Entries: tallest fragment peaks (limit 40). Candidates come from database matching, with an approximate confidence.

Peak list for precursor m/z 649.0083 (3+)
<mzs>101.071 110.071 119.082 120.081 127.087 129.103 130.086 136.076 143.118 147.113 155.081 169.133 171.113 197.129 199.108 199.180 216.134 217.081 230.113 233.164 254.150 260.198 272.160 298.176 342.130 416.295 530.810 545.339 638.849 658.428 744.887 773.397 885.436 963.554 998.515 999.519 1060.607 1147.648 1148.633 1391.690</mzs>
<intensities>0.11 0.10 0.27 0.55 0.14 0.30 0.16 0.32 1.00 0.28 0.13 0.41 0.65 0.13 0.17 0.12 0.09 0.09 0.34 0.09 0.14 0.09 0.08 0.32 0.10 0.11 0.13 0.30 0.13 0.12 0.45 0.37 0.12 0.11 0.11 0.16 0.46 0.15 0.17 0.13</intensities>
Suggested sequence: GITQGPDESPSAFLERLK (prob. 99%)
Mods: none; Formula: C85H137N23O29; Share of listed intensity explained: 71%; Bond coverage: 13 of 17; Order not fixed by the main ion series: G1-I2, P6-D7, S11-F13
Matched peaks:
143.118: a2
171.113: b2
120.081: imm. F
1060.607: y9
744.887: y13²⁺
773.397: y14²⁺
230.113: internal-TQ
545.339: y4
129.103: y1-H2O
147.113: y1
130.086: y1-NH3
1147.648: y10
254.150: b3-H2O
127.087: internal-GP-CO
155.081: internal-GP
530.810: y9²⁺
638.849: y11²⁺
658.428: y5
963.554: y8
101.071: imm. Q
416.295: y3
342.130: internal-PDE
260.198: y2
217.081: internal-ES
272.160: b3

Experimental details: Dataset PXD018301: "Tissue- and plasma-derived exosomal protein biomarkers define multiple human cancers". Species listed for the study: Homo sapiens and Mus musculus. Cleaved with trypsin. The fragmentation method was HCD.